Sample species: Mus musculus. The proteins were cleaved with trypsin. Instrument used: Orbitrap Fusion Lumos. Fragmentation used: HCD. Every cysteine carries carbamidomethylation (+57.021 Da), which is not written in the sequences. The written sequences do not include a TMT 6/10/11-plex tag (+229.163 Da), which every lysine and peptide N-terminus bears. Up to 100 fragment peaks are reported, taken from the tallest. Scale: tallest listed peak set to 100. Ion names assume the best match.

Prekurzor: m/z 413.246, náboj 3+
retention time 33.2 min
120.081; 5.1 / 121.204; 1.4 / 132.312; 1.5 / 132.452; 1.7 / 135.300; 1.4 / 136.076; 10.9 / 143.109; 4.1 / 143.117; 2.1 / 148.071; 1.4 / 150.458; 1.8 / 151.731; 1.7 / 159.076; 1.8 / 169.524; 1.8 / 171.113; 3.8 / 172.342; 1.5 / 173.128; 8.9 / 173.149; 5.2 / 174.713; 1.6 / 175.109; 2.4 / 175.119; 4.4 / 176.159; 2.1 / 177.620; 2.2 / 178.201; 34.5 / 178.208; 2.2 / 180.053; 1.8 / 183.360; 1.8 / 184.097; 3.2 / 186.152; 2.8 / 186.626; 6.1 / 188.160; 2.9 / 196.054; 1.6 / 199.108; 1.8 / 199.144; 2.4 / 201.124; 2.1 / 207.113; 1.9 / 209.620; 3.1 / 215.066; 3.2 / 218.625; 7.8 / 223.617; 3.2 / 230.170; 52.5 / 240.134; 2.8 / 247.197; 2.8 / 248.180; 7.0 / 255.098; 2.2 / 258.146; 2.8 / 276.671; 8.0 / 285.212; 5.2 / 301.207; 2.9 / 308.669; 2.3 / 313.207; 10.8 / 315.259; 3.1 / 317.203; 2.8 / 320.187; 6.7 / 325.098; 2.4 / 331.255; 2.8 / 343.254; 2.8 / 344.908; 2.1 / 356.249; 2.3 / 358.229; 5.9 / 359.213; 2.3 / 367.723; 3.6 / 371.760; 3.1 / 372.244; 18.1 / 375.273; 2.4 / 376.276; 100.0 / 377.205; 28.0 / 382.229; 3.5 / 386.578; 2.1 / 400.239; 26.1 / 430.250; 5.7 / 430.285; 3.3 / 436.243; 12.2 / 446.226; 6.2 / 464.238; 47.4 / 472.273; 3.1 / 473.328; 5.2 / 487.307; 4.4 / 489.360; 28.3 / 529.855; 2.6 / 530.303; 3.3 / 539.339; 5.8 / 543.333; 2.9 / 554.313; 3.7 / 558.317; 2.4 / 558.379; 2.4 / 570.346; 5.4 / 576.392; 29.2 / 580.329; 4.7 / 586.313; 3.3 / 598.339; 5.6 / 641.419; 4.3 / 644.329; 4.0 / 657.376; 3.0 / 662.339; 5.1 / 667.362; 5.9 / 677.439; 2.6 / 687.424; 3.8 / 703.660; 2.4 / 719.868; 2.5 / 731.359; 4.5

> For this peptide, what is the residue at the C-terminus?
Lysine, i.e. K.

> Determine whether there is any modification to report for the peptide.
Yes. Present: oxidation on M1.

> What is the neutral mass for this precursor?
1236.716 Da, obtained as 3 × (m/z − 1.00728).

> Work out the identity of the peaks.
376.28: y1, 489.36: y2, 576.39: y3, 677.44: y4, 377.21: b1, 464.24: b2, 662.34: b4, 558.38: y3-18, 400.24: b2-64, 446.23: b2-18, 598.34: b4-64, 644.33: b4-18, 731.36: b5-18, 436.24: a2, 230.17: tag ion

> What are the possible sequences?
  M[Oxidation]SPTSLK	99%

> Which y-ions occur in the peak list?
y1, y2, y3 and y4.

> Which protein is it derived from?
3-hydroxyisobutyryl-CoA hydrolase, mitochondrial (Hibch, Q8QZS1), residues 301 to 307.

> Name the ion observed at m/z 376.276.
m/z: 376.276 | Ion: y1 | Description: the last residue (K), charge 1+